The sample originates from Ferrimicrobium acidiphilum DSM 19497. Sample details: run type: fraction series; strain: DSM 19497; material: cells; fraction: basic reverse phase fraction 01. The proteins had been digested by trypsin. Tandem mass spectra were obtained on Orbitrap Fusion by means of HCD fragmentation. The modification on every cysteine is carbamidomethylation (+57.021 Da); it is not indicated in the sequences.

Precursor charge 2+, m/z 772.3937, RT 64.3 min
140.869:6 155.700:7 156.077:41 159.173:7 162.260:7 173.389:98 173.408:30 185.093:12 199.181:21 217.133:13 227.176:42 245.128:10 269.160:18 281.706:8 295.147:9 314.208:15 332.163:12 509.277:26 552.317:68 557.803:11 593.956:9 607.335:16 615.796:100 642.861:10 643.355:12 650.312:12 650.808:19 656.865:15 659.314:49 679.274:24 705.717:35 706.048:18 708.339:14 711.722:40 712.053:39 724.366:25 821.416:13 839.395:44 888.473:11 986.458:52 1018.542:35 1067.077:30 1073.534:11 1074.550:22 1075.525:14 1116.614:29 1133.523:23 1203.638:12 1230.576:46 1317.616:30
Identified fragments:
  156.077 y(1) +H
  269.160 y(2) +I
  552.317 y(5) +PSV
  724.366 y(7) +GD
  839.395 y(8) +D
  986.458 y(9) +F
  1133.523 y(10) +F
  1230.576 y(11) +P
  615.796 y(11) 2+
  1317.616 y(12) +S
  659.314 y(12) 2+
  227.176 b(2) +LL
  314.208 b(3) +S
  650.312 y(12)-H2O 2+
  199.181 a(2)
  185.093 internal SP
  217.133 internal PF-CO
  245.128 internal PF
  295.147 internal FF
  332.163 internal SPF
  679.274 internal PFFDGD
Top candidate: LLSPFFDGDPSVIH
Probability: 99%
Modifications: none | Formula: C73H106N16O21 | Precursor mass error: +0.6 ppm | Bond coverage: 9 of 13 | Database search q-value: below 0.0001 | Organism: Ferrimicrobium acidiphilum | Neutral mass: 1542.773 Da | Specificity: one end was not made by the enzyme | Order not fixed by the main ion series: G8-D9, P10-V12